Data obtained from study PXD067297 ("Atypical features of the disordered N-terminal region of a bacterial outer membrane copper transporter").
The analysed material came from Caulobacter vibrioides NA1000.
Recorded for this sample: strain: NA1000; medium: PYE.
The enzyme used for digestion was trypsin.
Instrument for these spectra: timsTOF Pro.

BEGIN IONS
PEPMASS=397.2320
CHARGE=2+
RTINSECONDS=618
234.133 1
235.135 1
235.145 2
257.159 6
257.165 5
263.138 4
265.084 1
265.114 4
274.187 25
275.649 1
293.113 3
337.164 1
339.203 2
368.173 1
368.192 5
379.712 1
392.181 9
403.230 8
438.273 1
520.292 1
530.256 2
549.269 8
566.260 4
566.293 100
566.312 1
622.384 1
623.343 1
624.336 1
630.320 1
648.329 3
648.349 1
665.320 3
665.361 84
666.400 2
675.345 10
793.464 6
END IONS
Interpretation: KQYAGVK
Probability: 70%
Neutral mass: 792.449 Da
Assigned peaks:
* 257.159 = b2
* 630.320 = b6-17
* 648.329 = y6-17
* 665.361 = y6